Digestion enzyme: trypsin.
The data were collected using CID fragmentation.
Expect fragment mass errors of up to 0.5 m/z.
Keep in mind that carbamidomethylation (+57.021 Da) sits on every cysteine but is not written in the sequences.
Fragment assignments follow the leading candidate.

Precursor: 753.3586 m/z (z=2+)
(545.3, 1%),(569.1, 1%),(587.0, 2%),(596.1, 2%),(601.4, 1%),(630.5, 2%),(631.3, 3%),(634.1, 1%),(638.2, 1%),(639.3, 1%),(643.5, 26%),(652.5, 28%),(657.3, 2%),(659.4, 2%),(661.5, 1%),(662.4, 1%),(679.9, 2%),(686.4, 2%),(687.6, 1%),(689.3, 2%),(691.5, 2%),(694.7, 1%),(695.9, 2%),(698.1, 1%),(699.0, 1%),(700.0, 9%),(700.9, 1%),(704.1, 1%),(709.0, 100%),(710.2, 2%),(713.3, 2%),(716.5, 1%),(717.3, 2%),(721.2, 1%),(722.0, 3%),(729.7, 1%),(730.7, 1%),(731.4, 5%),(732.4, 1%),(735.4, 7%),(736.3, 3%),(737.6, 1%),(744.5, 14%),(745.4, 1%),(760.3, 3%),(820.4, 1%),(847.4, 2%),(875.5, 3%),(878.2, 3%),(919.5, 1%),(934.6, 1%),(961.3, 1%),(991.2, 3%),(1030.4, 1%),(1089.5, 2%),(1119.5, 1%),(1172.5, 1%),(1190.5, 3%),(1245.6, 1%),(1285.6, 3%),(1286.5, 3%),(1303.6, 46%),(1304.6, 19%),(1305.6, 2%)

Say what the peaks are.
631.3 [b(5)]; 744.5 [precursor-H2O++]; 760.3 [b(6)]; 847.4 [b(7)]; 875.5 [y(8)]; 1089.5 [b(9)]; 1190.5 [b(10)]; 1285.6 [b(11)-H2O]; 1303.6 [b(11)]; 1304.6 [b(11) M+1]

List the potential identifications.
  VWTDEESNQTIIA (confident, 99%)

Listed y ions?
y8.